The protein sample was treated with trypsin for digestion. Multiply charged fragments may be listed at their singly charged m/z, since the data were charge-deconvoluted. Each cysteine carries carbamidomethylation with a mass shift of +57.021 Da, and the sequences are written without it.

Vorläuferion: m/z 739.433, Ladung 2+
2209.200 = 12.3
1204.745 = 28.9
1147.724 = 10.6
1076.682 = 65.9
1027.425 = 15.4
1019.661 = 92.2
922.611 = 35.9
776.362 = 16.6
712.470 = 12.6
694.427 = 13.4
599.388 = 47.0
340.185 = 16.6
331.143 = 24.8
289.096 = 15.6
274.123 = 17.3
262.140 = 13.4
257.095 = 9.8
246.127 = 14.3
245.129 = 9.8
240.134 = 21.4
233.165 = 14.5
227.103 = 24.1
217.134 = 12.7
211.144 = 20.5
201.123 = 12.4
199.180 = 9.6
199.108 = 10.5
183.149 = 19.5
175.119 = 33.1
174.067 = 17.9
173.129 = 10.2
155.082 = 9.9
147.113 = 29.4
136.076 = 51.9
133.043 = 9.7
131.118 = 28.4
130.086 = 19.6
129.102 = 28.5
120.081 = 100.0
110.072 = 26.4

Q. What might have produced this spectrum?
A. LCGAGPPLLPLTLR - 99%

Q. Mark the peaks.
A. 175.119: y1 | 599.388: y5 | 712.470: y6 | 922.611: y8 | 1019.661: y9 | 1076.682: y10 | 1147.724: y11 | 1204.745: y12 | 274.123: b2 | 331.143: b3 | 246.127: a2 | 289.096: int CGA | 133.043: immonium C(cam)

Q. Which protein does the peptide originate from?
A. Uncharacterized protein LOC118282391 isoform X1 (LOC118282391, A0A9R0DL05, Spodoptera frugiperda), residues 601 to 614.

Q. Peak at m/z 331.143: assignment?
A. Ion: b3. m/z: 331.143. Corresponds to the first 3 residues (LCG), charge 1+.

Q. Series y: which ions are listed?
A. y1, y5, y6, y8, y9, y10, y11 and y12.